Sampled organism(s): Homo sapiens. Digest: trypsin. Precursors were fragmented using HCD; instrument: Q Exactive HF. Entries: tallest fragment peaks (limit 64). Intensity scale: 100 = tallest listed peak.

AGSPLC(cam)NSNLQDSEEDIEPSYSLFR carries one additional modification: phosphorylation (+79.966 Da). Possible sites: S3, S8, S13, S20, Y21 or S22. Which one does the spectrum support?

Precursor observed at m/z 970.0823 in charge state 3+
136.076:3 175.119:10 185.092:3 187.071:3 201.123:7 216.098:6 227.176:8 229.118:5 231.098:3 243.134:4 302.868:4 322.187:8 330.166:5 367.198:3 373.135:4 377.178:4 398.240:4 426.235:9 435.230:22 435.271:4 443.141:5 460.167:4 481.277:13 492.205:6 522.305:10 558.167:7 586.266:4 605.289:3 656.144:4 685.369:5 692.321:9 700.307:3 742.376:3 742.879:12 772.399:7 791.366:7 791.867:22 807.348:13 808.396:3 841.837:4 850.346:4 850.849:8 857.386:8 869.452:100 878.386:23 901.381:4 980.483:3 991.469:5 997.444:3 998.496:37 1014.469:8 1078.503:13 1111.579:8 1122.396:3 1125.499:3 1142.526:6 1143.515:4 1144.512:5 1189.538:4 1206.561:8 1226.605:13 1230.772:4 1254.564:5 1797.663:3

AGSPLC(cam)NSNLQDS(ph)EEDIEPSYSLFR, modified at S13. b9 at 901.381, b10 at 1014.469 and b11 at 1142.526 will fit S13 but will not fit S8. The ions y7++ at 435.230, y7 at 869.452 and y8 at 998.496 fit S13 and not S20. Compatible with y7++ at 435.230, y7 at 869.452 and y8 at 998.496: S13. Not compatible: Y21.

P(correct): 99%
Peak labels: {"y1 +R": 175.119, "y2 +F": 322.187, "y3 +L": 435.271, "y4 +S": 522.305, "y5 +Y": 685.369, "y6 +S": 772.399, "y7 +P": 869.452, "y7++": 435.230, "y8 +E": 998.496, "y9 +I": 1111.579, "y10 +D": 1226.605, "b3 +AGS": 216.098, "b5 +PL": 426.235, "b6 +C(cam)": 586.266, "b7 +N": 700.307, "b9 +SN": 901.381, "b10 +L": 1014.469, "b11 +Q": 1142.526, "b16": 1797.663, "y8-H2O": 980.483, "y10-NH3++": 605.289, "b10-NH3": 997.444, "b11-NH3": 1125.499, "a5": 398.240, "int SP": 185.092, "int SL": 201.123, "int DI": 229.118, "int IE": 243.134, "imm Y": 136.076}